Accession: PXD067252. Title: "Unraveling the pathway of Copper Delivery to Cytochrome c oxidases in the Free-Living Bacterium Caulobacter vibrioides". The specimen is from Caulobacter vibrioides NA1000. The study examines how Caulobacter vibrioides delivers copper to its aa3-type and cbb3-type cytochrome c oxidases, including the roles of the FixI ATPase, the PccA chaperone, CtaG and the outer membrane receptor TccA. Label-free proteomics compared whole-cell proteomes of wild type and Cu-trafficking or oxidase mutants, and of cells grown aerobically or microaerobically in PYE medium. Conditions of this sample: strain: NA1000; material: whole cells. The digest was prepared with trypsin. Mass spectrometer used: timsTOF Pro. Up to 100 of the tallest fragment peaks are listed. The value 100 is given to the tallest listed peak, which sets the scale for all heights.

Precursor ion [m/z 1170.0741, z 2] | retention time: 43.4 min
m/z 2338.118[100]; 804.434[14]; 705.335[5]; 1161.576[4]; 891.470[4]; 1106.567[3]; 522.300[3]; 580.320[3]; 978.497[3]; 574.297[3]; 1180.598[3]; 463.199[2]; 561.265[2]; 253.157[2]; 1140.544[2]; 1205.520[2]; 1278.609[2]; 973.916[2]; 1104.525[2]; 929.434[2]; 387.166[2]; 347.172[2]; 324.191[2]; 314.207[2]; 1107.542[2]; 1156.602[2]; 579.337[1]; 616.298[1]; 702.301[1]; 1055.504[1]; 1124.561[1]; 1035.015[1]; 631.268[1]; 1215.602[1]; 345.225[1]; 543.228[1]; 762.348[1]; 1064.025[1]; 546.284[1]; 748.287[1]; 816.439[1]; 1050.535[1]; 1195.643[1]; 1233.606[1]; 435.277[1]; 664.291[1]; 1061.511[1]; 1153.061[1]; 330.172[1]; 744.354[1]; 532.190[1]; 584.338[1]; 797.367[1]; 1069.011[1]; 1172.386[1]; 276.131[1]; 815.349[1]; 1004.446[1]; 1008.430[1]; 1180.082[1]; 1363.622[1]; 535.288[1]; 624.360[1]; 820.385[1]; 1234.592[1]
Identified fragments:
m/z 435.277: y(3) +LFR
m/z 522.300: y(4) +S
m/z 804.434: y(8)
m/z 891.470: y(9) +S
m/z 978.497: y(10) +S
m/z 1106.567: y(11) +Q
m/z 314.207: b(3) +TLV
m/z 574.297: b(5) +EM
m/z 705.335: b(6) +M
m/z 762.348: b(7) +G
m/z 1061.511: b(10) +GEI
m/z 1233.606: b(12) +TA
m/z 744.354: b(7)-H2O
m/z 1161.576: parent-NH3²⁺
What it could be:
* TLVEMMGGEITAQSSPGAGSLFR, 99%
PTMs: none
Calculated mass: 2338.1297 Da
Precursor error: +1.7 ppm
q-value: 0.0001
Species: Caulobacter vibrioides
Observed mass: 2338.134 Da